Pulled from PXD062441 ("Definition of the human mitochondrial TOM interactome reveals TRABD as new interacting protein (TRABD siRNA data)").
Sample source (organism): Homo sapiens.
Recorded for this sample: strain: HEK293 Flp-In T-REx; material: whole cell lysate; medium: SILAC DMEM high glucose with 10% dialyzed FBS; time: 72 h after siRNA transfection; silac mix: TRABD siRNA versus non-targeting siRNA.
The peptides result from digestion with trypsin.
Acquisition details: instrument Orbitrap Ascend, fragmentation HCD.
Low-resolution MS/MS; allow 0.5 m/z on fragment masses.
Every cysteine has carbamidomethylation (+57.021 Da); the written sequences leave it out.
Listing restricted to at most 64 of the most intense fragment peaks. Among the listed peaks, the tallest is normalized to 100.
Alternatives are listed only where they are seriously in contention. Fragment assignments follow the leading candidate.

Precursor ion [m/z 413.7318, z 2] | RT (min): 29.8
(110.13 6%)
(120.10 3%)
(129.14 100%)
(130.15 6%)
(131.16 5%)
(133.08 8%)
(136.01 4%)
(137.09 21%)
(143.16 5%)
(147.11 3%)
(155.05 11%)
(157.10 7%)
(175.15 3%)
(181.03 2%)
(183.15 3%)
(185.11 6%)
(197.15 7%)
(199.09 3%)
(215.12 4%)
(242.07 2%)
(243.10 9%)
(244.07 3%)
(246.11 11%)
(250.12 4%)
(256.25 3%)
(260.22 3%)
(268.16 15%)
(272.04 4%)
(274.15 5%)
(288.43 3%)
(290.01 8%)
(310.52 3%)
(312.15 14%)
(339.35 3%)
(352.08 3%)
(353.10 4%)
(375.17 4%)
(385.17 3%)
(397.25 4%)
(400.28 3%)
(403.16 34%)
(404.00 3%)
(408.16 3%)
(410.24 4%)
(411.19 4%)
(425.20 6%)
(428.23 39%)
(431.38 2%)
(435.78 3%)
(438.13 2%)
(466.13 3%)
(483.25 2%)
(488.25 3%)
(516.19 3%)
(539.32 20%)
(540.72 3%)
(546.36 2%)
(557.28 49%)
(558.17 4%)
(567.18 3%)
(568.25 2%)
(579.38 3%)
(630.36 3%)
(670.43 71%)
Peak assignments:
155.05: y1 +K(+8.01)
268.16: y2 +L
428.23: y3 +C
557.28: y4 +E
670.43: y5 +I
157.10: b2 +GV
137.09: y1-H2O
410.24: y3-H2O
411.19: y3-NH3
539.32: y4-H2O
129.14: a2
558.17: y4 M+1
Match: GVIECLK(+8.01) (prob. 99%)
Formula: C29[13C]6H63N7[15N]2O11S | Error: -2.3 ppm | Intensity explained: 58% | Cleavages seen: 5 of 6 | Taxon: Homo sapiens | Observed mass: 825.449 Da | Residues whose order the peaks leave open: G1-V2